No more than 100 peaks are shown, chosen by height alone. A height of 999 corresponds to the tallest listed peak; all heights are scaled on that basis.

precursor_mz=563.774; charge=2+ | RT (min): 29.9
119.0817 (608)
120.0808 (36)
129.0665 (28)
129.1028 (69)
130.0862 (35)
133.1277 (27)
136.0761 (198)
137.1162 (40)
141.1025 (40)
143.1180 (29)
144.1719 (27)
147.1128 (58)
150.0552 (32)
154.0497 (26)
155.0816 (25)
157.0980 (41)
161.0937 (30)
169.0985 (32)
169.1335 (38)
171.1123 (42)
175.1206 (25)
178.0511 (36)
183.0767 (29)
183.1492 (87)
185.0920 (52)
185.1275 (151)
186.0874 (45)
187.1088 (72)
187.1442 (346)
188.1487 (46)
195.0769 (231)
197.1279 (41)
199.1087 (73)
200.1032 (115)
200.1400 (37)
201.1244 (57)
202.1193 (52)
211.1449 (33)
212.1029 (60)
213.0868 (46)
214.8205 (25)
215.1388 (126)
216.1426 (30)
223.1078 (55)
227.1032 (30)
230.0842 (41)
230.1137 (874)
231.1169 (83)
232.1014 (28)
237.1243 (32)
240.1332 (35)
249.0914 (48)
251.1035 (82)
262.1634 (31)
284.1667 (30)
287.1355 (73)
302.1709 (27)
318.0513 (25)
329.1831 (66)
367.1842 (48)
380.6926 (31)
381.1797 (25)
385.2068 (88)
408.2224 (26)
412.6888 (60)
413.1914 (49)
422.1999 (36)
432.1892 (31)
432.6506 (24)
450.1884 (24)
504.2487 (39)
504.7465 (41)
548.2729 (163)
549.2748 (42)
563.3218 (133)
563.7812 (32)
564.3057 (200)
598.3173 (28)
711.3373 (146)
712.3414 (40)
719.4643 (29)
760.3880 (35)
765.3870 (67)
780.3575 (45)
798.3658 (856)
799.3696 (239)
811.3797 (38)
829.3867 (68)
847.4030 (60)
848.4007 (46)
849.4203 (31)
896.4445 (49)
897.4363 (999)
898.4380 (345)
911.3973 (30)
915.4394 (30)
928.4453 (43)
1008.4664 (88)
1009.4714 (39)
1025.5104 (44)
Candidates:
1. TQVSYYAER(+10) (prob. 99%)
Elemental formula: C43[13C]6H73N9[15N]4O17
Bond coverage: 6 of 8
Source protein: Inositol polyphosphate-4-phosphatase type I A (INPP4A, Q96PE3)
Residues: 423-431
Neutral mass: 1125.533 Da
Annotation:
Y immonium 136.0761
internal VS-H2O 169.0985
y1+ 185.1275
internal VS 187.1088
a2+ 202.1193
b2-H2O+ 212.1029
b2-NH3+ 213.0868
internal SY-CO 223.1078
b2+ 230.1137
b2+ isotope 231.1169
internal SY 251.1035
b3+ 329.1831
y3+ 385.2068
y8-H2O++ 504.2487
y8-H2O++ isotope 504.7465
y4+ 548.2729
y4+ isotope 549.2748
y5+ 711.3373
y5+ isotope 712.3414
y6-H2O+ 780.3575
y6+ 798.3658
y6+ isotope 799.3696
y7+ 897.4363
y7+ isotope 898.4380
y8-NH3+ 1008.4664
y8-NH3+ isotope 1009.4714

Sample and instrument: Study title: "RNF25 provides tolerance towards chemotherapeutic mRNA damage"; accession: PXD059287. The sample comes from Homo sapiens. Conditions of this sample: strain: HAP1; material: cells; dose: 5 µM; time: 4 hours; extract: diGly (ubiquitin remnant) peptide enrichment. Digestion was done with trypsin. Instrument used: Q Exactive Plus. Fragmentation used: HCD.